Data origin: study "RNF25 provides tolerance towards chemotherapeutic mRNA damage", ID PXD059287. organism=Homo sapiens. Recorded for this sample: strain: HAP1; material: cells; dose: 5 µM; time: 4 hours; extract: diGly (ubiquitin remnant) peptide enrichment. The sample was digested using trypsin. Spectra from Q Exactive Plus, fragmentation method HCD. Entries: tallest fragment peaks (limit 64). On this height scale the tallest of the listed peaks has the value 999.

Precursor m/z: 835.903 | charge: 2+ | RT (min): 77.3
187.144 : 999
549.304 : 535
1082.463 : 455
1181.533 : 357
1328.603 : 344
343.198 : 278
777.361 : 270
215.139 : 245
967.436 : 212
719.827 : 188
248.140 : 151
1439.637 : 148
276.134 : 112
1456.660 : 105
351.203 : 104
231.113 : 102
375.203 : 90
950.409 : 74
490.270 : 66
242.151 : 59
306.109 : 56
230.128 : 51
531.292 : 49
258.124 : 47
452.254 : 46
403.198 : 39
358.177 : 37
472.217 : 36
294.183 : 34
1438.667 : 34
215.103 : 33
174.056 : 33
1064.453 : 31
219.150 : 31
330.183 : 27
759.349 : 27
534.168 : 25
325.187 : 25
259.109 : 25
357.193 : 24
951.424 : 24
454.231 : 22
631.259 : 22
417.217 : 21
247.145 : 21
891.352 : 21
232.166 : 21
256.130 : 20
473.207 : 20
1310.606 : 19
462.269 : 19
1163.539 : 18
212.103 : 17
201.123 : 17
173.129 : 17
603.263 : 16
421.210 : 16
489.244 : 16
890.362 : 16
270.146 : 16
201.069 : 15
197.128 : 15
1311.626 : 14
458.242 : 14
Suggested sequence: TIQFVDW[+3.9949]C[+125.0477]PTGFK (confidence 0.40)
Observed mass: 1669.791 Da
Peak identities: [(294.18, "y2"), (351.20, "y3"), (452.25, "y4"), (549.30, "y5"), (777.36, "y6"), (967.44, "y7"), (1082.46, "y8"), (1181.53, "y9"), (1328.60, "y10"), (1456.66, "y11"), (215.14, "b2"), (343.20, "b3"), (490.27, "b4"), (531.29, "y5-H2O"), (759.35, "y6-H2O"), (950.41, "y7-NH3"), (1064.45, "y8-H2O"), (1439.64, "y11-NH3"), (719.83, "y11-H2O^2"), (197.13, "b2-H2O"), (325.19, "b3-H2O"), (187.14, "a2"), (462.27, "a4"), (215.10, "int(VD)"), (219.15, "int(FV-CO)"), (242.15, "int(IQ)"), (247.15, "int(FV)"), (248.14, "int(QF-CO)"), (256.13, "int(PTG)"), (276.13, "int(QF)"), (306.11, "int(DW[+3.9949])"), (375.20, "int(QFV)"), (403.20, "int(PTGF)"), (534.17, "int(DW[+3.9949]C[+125.0477])")]